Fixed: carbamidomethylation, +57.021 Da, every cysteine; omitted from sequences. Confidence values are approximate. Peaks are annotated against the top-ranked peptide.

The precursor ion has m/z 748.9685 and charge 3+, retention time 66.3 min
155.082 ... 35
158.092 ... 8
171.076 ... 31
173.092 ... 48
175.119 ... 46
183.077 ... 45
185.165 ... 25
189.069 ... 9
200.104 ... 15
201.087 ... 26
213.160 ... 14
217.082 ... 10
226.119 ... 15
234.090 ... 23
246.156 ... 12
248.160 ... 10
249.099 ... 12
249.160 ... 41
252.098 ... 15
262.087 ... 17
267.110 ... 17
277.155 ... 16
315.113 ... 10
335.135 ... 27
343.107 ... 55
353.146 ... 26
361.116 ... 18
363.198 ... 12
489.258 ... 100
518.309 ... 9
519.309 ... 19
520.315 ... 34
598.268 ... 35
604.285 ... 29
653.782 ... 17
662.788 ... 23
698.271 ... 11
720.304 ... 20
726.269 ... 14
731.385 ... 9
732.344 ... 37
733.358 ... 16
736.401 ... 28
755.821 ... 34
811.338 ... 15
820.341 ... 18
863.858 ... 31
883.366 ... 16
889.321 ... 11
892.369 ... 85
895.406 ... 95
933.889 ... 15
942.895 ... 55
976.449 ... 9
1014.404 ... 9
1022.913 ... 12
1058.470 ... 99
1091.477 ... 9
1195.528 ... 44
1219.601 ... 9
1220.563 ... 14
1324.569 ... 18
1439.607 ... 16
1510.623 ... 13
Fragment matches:
175.119  y1 +R
246.156  y2 +A
489.258  y4 +GW
604.285  y5 +D
732.344  y6 +Q
895.406  y7 +Y
1058.470  y8 +Y
1195.528  y9 +H
598.268  y9++
1324.569  y10 +E
662.788  y10++
1439.607  y11 +D
720.304  y11++
1510.623  y12 +A
755.821  y12++
820.341  y13++ +E
863.858  y14++ +S
892.369  y15++ +G
942.895  y16++ +T
1022.913  y17++ +C
201.087  b2 +EA
361.116  b3 +C
158.092  y1-NH3
653.782  y10-H2O++
811.338  y13-H2O++
883.366  y15-H2O++
933.889  y16-H2O++
1014.404  y17-NH3++
183.077  b2-H2O
343.107  b3-H2O
173.092  a2
217.082  internal SE
234.090  internal CT-CO
249.099  internal EH-H2O
262.087  internal CT
267.110  internal EH
Likeliest peptide: EACTGSEADEHYYQDGWAR (very strong, 99%)
PTMs: only the fixed ones
Calculated monoisotopic mass: 2243.8814 Da
Matched intensity: 70%
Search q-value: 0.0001
Protein: IgGFc-binding protein-like (CELE_T01D3.6, G5EDT4)
Residues: 805-823
Organism: Caenorhabditis elegans

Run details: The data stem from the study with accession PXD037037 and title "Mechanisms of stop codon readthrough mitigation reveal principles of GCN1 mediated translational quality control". Species in the dataset: Caenorhabditis elegans and Homo sapiens. Digest: trypsin. These are HCD spectra acquired on Q Exactive HF.